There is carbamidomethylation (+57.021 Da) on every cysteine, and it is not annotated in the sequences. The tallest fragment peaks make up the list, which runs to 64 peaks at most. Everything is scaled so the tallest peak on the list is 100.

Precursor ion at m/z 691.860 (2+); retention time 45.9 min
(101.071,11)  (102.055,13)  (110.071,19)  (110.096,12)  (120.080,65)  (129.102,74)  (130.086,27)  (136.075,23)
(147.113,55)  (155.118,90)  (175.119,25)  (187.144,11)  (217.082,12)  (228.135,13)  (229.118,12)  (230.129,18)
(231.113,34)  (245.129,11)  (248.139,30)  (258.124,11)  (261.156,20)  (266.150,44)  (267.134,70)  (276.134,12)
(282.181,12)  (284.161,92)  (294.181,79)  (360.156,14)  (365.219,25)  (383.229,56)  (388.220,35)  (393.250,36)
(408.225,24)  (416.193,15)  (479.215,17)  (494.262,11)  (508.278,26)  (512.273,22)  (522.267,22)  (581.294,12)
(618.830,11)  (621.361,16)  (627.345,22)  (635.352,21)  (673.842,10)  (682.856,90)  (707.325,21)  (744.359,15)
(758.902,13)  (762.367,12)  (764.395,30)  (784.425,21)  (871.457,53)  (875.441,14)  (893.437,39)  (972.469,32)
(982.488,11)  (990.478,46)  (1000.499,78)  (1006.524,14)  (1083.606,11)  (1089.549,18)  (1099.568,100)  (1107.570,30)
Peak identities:
immonium E: 102.055
immonium F: 120.080
y(1)-H2O: 129.102
y(1)-NH3: 130.086
immonium Y: 136.075
y(1): 147.113
ES internal: 217.082
VE internal: 229.118
b(2)-H2O: 266.150
b(2)-NH3: 267.134
b(2): 284.161
y(2): 294.181
b(3)-H2O: 365.219
b(3): 383.229
y(3): 393.250
VESY internal: 479.215
b(4)-H2O: 494.262
y(4): 508.278
b(4): 512.273
b(5)-H2O: 581.294
y(5): 621.361
prec-H2O++: 682.856
b(6)-H2O: 744.359
b(6): 762.367
y(6): 784.425
y(7): 871.457
b(8)-H2O: 972.469
y(8)-H2O: 982.488
b(8): 990.478
y(8): 1000.499
b(9): 1089.549
y(9): 1099.568
Top hit: (+26)-EKVESYLDVFK - probable
Modifications: an acetaldehyde adduct on the N-terminus; Matched intensity: 65%; Source protein: Methionine--tRNA ligase (metG, A0A2M8TIC0); Residues: 438-448; Organism: Prevotella intermedia; Observed mass: 1381.705 Da; Order taken from the database: E1-K2

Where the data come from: The specimen is from Prevotella intermedia ATCC 25611 = DSM 20706. Proteolytic enzyme: trypsin. MS/MS acquired on Orbitrap Fusion Lumos.